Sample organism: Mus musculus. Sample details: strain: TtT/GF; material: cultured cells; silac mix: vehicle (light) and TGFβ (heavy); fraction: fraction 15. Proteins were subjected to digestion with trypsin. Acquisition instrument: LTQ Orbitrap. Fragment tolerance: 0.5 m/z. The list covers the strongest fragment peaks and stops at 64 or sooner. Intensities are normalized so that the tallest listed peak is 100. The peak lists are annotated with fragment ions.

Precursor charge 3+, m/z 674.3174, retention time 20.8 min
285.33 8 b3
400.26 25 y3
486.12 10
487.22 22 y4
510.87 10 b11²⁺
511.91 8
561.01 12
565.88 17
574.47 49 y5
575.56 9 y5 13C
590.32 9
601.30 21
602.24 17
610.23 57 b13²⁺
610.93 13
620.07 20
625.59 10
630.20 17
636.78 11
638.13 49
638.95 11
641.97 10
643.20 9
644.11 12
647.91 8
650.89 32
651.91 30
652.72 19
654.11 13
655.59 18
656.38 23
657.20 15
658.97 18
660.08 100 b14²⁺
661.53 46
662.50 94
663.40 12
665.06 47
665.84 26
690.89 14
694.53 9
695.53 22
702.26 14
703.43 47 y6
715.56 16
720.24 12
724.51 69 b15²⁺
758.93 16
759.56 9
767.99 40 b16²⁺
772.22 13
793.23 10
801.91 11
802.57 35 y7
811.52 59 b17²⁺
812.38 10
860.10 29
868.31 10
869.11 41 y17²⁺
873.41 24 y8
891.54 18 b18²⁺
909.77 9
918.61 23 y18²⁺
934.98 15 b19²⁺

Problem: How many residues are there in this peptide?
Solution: 20 residues in total.

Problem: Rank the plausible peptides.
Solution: {"GQVPGHASQGTQAVESSC(cam)SK(+6)": 0.99}

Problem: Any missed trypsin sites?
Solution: Zero.

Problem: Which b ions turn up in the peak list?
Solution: b3, b11, b13, b14, b15, b16, b17, b18 and b19.